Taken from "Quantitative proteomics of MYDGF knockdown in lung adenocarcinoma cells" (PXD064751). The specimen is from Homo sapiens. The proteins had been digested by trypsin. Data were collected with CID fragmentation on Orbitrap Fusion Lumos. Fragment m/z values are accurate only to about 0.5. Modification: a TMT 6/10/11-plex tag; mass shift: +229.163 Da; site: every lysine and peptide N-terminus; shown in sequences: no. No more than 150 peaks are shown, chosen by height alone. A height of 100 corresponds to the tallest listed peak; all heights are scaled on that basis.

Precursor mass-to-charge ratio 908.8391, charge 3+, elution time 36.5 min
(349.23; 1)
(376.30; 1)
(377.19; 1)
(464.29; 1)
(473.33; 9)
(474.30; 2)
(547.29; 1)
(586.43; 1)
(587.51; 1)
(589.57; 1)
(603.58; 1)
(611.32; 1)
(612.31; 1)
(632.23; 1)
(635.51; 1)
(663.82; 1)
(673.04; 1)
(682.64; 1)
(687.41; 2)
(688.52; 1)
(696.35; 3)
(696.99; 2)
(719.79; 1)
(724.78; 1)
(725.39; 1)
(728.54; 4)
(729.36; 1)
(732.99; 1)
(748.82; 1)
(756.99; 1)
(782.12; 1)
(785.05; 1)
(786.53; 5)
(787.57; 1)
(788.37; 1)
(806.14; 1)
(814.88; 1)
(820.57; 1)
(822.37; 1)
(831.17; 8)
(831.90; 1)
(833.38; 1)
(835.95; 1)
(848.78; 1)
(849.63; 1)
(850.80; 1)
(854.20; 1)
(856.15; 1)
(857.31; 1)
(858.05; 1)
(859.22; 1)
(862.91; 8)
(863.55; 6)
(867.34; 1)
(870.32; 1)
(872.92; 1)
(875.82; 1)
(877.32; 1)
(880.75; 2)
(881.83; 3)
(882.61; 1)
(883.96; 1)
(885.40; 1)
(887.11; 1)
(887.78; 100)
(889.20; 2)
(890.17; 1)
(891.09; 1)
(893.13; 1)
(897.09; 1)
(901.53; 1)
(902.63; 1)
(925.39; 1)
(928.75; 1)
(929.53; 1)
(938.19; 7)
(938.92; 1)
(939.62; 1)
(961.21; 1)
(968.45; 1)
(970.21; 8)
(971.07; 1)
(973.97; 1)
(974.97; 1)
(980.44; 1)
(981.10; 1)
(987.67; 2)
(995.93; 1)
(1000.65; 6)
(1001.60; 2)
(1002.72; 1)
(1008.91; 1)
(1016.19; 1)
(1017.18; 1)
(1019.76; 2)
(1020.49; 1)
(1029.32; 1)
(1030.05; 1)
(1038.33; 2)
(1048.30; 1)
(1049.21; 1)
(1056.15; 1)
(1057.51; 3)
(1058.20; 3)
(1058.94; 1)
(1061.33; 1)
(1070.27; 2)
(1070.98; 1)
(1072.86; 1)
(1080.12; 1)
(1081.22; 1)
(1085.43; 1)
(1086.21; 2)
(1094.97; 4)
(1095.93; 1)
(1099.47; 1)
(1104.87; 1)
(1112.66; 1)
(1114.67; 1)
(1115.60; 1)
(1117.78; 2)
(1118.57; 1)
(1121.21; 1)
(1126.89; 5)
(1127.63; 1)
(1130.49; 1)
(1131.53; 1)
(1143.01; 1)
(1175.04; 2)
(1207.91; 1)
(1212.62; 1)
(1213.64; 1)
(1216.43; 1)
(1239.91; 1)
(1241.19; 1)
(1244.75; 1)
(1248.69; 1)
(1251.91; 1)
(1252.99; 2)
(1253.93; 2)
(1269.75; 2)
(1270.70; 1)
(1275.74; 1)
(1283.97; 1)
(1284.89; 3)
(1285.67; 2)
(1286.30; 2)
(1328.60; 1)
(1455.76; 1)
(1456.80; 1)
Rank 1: FSM(+15.99)PGFKGEGPDVDVTLPK, probability 99%
Monoisotopic mass: 2723.4813 Da
Intensity explained: 21%
Protein match: Neuroblast differentiation-associated protein AHNAK (AHNAK, Q09666)
Location: 4324-4342
Precursor neutral mass: 2723.495 Da
Order not fixed by the main ion series: F1-M3, P4-D12, V13-D14, P18-K19
Assignments:
ion	m/z
y2	473.33
y2 M+1	474.30
y4	687.41
y4 M+1	688.52
y5	786.53
y5 M+1	787.57
b12^2	862.91
b14^2	970.21
y7	1000.65
y7 M+1	1001.60
b15^2	1019.76
y16^2	1057.51
b16^2	1070.27
b17-18^2	1117.78
b17^2	1126.89